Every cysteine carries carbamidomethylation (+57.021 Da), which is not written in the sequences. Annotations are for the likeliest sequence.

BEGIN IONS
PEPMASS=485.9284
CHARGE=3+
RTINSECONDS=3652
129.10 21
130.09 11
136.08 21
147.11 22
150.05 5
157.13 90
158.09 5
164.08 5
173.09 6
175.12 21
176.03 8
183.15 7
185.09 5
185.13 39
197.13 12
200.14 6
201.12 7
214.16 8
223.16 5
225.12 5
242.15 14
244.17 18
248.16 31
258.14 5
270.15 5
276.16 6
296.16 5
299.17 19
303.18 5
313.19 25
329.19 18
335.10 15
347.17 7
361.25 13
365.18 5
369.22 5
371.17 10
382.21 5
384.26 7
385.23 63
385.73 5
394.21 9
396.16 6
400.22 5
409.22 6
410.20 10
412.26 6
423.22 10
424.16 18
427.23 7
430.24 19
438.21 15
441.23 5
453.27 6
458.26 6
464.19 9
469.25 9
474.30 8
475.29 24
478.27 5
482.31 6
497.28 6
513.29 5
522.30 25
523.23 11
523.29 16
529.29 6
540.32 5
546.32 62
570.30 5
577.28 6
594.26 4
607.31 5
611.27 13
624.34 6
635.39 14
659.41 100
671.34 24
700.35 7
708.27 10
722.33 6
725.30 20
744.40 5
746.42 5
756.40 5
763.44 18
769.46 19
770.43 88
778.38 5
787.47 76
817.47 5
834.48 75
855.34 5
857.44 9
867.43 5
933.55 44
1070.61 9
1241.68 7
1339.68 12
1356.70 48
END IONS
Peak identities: 175.12 y1; 522.30 y4; 635.39 y5; 763.44 y6; 834.48 y7; 933.55 y8; 1070.61 y9; 1241.68 y12; 1356.70 y13; 523.23 b6; 347.17 b8^2; 158.09 y1-NH3; 746.42 y6-NH3; 1339.68 y13-NH3; 299.17 internal VAQ; 313.19 internal AQI; 412.26 internal VAQI; 136.08 Imm-Y
Ranked matches:
- VN(deam)GGGHVAQIYAIR	very likely, 95%
Calculated mass: 1454.7630 Da; Measured neutral mass: 1454.763 Da; Order taken from the database: Y11-I13

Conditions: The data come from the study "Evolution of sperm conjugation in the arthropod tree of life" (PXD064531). Sample details: organism: Lepyronia quadrangularis; material: spermatostyles (pooled from several males); extract: SDS-PAGE gel slice, in-gel tryptic digest; fraction: gel slice 3. Peptides were produced with trypsin as the protease. Instrument | Orbitrap Fusion Lumos.